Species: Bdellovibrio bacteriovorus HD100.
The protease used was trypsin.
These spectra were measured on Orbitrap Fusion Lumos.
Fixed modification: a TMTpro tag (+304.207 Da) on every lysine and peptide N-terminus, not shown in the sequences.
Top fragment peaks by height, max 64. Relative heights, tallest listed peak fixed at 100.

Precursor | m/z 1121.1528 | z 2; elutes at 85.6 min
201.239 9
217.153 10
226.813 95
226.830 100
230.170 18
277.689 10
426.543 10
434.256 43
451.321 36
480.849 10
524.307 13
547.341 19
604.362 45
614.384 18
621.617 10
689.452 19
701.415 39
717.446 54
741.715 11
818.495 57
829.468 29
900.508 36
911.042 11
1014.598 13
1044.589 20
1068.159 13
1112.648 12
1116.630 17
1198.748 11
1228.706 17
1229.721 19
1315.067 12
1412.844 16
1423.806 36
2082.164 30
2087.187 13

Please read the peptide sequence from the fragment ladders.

Precursor (2+) at m/z 1121.1528: neutral mass 2240.291 Da.

With water plus a proton (19.018) as the starting point, the y ladder from the C-terminus reads:
y1 451.321: +432.303 = K(+304.21)
y2 614.384: +163.063 = Y
y3 701.415: +87.031 = S
y4 829.468: +128.053 = Q
y5 900.508: +71.040 = A
y? 1423.806: +523.298 = residues not identified by this step
What is left from the last y ion to MH+: 817.49 = residues not identified by this step

Take a proton (1.007) as the start and read the b series from the N-terminus:
b1 434.256: +433.249 = E with the terminal +304.21
b2 547.341: +113.085 = L/I
b3 604.362: +57.021 = G
b4 717.446: +113.084 = L/I
b5 818.495: +101.049 = T
b7 1044.589: +226.094 = a gap, perhaps E + P
b9 1228.706: +184.117 = a gap, perhaps A + L/I
b11 1412.844: +184.138 = a gap, perhaps A + L/I

Given the precursor mass, the b ion at 1228.706 and the y ion at 900.508 break bonds that are 113.09 apart: L/I

Together the steps give ELGLT(226.094 Da)(184.117 Da)LAQSYK, with each open stretch written as its mass. L stands for leucine or isoleucine, which have the same mass.

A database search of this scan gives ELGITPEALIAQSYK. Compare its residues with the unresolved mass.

226.094 = PE (calculated 226.095)
184.117 = AL (calculated 184.121)
The whole peptide comes to 2240.291 Da, against 2240.291 measured.

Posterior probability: 99%
Annotation:
434.256 → b1
451.321 → y1
524.307 → internal PEALI
547.341 → b2
604.362 → b3
614.384 → y2
689.452 → a4
701.415 → y3
717.446 → b4
818.495 → b5
829.468 → y4
900.508 → y5
1044.589 → b7
1112.648 → parent-NH3++
1228.706 → b9
1412.844 → b11
1423.806 → y10